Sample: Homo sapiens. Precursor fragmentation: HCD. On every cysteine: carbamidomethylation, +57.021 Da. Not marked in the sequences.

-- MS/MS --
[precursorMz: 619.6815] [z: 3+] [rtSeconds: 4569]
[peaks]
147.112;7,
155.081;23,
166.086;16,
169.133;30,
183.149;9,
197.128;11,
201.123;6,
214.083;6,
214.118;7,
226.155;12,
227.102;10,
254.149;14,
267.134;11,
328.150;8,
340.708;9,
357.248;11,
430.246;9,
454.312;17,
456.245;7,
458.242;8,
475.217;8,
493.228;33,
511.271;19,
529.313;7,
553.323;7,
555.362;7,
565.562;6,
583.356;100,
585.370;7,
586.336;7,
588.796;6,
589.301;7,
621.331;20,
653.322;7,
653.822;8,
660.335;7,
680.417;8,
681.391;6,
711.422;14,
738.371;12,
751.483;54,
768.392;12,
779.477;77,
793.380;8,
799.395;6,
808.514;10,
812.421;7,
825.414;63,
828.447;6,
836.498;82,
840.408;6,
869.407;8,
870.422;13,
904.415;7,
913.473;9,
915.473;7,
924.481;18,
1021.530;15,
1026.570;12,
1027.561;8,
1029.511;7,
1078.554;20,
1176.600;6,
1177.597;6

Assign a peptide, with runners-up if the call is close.
RVVVEPVGPVGFKPETF
Reliability: 99%

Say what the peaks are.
{"b5": 583.356, "b8": 836.498, "b7": 779.477, "y7": 825.414, "a7": 751.483, "y4": 493.228, "int(PV-CO)": 169.133, "int(GP)": 155.081, "y10": 1078.554, "y9^2": 511.271, "y8": 924.481, "b4": 454.312, "y1": 166.086, "y9": 1021.530, "int(PVG)": 254.149, "y6": 768.392, "int(KP)": 226.155, "y2": 267.134, "int(PV)": 197.128, "int(EP)": 227.102, "b6^2": 340.708, "int(GFKP)": 430.246, "y4-H2O": 475.217, "int(PET)": 328.150, "int(KPET)": 456.245, "int(PVGFK)": 529.313, "a5": 555.362}

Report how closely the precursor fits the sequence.
Since the calculated m/z is 619.6805, the error works out to +1.6 ppm.

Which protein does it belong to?
Large ribosomal subunit protein mL37 (MRPL37, Q9BZE1), residues 395 to 411.

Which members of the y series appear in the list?
y1, y2, y4, y6, y7, y8, y9 and y10.